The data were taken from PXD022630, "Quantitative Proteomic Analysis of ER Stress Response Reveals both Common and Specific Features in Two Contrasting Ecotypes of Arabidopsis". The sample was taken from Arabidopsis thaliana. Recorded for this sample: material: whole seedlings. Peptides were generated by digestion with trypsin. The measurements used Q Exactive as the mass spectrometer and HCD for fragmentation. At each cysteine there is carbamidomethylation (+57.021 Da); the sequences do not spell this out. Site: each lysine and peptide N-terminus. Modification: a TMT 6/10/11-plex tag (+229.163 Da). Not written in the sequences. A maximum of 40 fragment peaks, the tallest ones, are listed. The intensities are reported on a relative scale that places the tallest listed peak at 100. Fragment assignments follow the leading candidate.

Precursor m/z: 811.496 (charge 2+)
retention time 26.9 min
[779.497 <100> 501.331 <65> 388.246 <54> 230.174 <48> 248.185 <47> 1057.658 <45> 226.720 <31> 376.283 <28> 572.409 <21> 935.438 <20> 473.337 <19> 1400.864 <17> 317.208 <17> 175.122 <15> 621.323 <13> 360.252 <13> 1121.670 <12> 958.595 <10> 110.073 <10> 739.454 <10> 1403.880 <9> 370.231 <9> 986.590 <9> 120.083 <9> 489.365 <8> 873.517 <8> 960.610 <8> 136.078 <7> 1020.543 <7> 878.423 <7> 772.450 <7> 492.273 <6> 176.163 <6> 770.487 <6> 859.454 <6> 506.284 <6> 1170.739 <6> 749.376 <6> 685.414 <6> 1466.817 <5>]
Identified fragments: 376.28: y1, 489.37: y2, 1121.67: y8, 317.21: b1, 388.25: b2, 501.33: b3, 685.41: b5, 772.45: b6, 873.52: b7, 986.59: b8, 572.41: y3-CH4SO, 960.61: y7-CH4SO, 1057.66: y8-CH4SO, 1170.74: y9-CH4SO, 370.23: b2-H2O, 360.25: a2, 473.34: a3, 958.60: a8, 779.50: prec-CH4SO++, 230.17: cleaved tag
First choice: SALPSSTIM(+15.99)IK
Match probability: 0.99
Elemental formula: C66[13C]8H130N14[15N]2O21S; Intensity explained: 67%; Bond coverage: 9 of 10; From protein: ATP-dependent Clp protease proteolytic subunit-related protein 4, chloroplastic (CLPR4, Q8LB10)